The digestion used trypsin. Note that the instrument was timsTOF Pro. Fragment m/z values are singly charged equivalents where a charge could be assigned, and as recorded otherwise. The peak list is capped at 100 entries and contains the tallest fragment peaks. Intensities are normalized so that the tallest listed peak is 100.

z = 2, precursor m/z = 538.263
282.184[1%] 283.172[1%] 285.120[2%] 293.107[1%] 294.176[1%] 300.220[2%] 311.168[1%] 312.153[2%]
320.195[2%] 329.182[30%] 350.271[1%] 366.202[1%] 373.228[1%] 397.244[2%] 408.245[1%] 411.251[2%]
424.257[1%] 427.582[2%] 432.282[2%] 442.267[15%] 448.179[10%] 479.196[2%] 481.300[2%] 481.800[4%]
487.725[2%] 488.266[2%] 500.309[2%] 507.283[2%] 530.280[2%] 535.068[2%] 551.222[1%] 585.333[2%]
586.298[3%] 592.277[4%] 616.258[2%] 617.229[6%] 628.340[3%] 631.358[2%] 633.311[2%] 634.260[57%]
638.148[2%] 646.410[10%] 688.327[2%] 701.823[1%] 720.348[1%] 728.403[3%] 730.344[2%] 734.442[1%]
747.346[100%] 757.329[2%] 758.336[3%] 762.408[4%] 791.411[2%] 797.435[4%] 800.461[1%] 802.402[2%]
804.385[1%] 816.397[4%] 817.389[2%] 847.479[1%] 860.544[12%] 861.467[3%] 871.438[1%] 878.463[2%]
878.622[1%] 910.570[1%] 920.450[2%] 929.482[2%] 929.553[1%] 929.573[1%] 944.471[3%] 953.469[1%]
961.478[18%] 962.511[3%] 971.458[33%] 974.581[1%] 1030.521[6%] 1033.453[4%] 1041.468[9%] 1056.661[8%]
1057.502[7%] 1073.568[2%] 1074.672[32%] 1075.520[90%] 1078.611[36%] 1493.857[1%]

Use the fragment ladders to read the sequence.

Neutral precursor mass: 1074.511 Da, from m/z 538.263 at charge 2+.

y ladder, read from the C-terminal end, beginning with water plus a proton (19.018):
y2 285.120: +266.102 = perhaps E + H (order unknown)
y3 448.179: +163.059 = Y
y4 634.260: +186.081 = W
y5 747.346: +113.086 = L/I
y(n) 961.478: +214.132 = perhaps L/I + T (order unknown)
The whole peptide (MH+) lies 114.04 above the last y ion, matching N

b ladder as read from the N-terminus, with a proton (1.007) as the base:
b(n) 329.182: +328.175 = an unread stretch
b(n) 442.267: +113.085 = L/I
b(n) 628.340: +186.073 = W
b(n) 791.411: +163.071 = Y
b(n) 920.450: +129.039 = E
The whole peptide (MH+ - H2O) lies 137.06 above the last b ion, matching H

Result: N[gap 214.132]LWYEH, incomplete where a mass is shown. L stands for leucine or isoleucine, which have the same mass.

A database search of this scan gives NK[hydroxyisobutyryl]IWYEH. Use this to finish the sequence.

214.132 = K[hydroxyisobutyryl] (calculated 214.132)
Peptide mass: 1074.513 Da (calculated).

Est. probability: 90%
Ion assignments:
mz,ion
285.120,y2
311.168,b2-H2O
312.153,b2-NH3
329.182,b2
424.257,b3-H2O
442.267,b3
448.179,y3
479.196,internal WYE
592.277,internal IWYE
616.258,y4-H2O
628.340,b4
634.260,y4
747.346,y5
791.411,b5
920.450,b6
961.478,y6
1075.520,precursor